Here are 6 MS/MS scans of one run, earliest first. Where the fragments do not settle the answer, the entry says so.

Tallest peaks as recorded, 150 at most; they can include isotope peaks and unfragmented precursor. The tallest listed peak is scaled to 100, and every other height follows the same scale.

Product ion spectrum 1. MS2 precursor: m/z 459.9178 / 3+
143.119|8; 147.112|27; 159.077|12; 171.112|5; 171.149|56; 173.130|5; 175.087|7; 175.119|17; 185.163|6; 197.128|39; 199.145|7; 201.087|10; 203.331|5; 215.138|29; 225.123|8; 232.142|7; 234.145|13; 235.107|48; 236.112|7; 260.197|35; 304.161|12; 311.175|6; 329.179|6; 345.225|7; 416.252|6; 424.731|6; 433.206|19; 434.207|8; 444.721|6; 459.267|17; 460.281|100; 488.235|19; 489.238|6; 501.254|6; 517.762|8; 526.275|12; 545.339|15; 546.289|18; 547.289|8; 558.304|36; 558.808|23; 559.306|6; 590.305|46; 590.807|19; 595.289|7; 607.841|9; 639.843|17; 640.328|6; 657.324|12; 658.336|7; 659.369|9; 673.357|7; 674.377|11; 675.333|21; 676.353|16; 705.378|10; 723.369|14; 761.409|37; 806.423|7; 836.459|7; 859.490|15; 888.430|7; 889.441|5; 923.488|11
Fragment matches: 147.11 y(1) +K; 234.15 y(2) +S; 723.37 y(6); 836.46 y(7) +L; 923.49 y(8) +S; 526.28 y(9)^2 +Q; 590.31 y(11)^2 +GA; 639.84 y(12)^2 +V; 199.15 b(2) +VV; 416.25 y(4)-CH4SO; 659.37 y(6)-CH4SO; 859.49 y(8)-CH4SO; 517.76 y(9)-NH3^2; 558.30 y(11)-CH4SO^2; 607.84 y(12)-CH4SO^2; 171.15 a(2); 558.81 y(11)-CH4SO^2 isotope; 559.31 y(11)-CH4SO^2 2nd isotope; 590.81 y(11)^2 isotope
First choice: VVGAQSLKDM(+15.99)VSK (0.99)

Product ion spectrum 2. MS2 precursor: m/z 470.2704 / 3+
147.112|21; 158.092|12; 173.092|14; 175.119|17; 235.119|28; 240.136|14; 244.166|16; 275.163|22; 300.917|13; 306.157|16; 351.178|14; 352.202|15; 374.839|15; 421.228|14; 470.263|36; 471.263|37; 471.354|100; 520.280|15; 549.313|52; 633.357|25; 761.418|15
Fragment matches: 147.11 y(1) +K; 244.17 y(2) +P; 549.31 y(5) +PHA; 275.16 y(5)^2; 520.28 b(4); 633.36 b(5) +L; 761.42 b(6) +Q; 240.14 b(2)-H2O; 235.12 PH internal; 306.16 PHA internal
First choice: KEVYLQVPHAPK (0.99)

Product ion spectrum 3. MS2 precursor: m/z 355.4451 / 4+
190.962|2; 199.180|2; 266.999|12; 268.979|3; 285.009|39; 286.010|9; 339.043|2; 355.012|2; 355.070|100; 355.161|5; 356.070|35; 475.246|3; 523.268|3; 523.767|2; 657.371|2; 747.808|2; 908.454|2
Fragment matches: 657.37 y(5); 908.45 y(7) +NH; 523.27 y(8)^2 +H; 199.18 a(2); 523.77 y(8)^2 isotope
First choice: LIFHNHSIFYK (0.90)

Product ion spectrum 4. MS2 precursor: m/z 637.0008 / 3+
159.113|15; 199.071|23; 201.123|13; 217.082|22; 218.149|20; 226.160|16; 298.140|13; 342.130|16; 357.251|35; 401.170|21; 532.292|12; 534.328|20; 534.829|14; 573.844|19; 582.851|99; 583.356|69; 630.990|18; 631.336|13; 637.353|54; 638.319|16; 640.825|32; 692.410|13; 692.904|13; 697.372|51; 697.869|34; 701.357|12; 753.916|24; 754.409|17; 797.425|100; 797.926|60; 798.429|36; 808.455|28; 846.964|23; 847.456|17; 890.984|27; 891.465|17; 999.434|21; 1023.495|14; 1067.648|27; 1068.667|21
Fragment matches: 218.15 y(2) +AK; 1023.50 y(8); 640.83 y(10)^2 +EK; 697.37 y(11)^2 +L; 753.92 y(12)^2 +L; 797.43 y(13)^2 +S; 846.96 y(14)^2 +V; 217.08 b(2) +ES; 201.12 y(2)-NH3; 199.07 b(2)-H2O; 298.14 b(3)-H2O; 630.99 prec-H2O^3; 631.34 prec-NH3^3; 697.87 y(11)^2 isotope; 797.93 y(13)^2 isotope; 798.43 y(13)^2 2nd isotope
First choice: ESVSLLEKEREDLYAK (0.90)

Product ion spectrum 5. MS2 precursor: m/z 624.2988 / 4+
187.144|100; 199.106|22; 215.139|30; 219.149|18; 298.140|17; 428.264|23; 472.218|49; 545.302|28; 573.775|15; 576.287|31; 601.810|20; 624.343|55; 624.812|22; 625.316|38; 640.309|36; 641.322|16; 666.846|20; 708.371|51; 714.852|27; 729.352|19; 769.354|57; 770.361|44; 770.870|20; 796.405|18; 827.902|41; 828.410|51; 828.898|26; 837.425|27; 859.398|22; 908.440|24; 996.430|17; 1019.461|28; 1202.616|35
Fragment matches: 1202.62 y(10); 601.81 y(10)^2; 714.85 y(12)^2 +PE; 472.22 b(4); 640.31 b(6) +PA; 769.35 b(7) +E; 298.14 EPA internal; 770.36 b(7) isotope
First choice: RGEEPAEPAEPEPTEAWKDLDK (0.60) or something unlisted (0.40)

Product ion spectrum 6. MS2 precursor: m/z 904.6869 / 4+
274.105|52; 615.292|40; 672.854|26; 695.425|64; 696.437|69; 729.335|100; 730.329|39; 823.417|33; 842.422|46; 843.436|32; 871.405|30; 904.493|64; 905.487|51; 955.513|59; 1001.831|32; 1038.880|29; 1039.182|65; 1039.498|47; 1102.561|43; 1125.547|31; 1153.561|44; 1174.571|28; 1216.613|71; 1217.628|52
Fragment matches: 729.34 y(5); 842.42 y(6) +I; 955.51 y(7) +L; 1102.56 y(8) +F; 1216.61 y(9) +N; 672.85 y(10)^2 +K; 274.11 b(3) +SAD; 615.29 b(6) +EVL
First choice: SADEVLFSGVKEVDDFFEQEKNFLINYYNR (0.90)

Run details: Sample organism: Mus musculus. Peptides were produced with trypsin as the protease. The peptide ions were fragmented by HCD; the mass spectrometer was Orbitrap Exploris 480.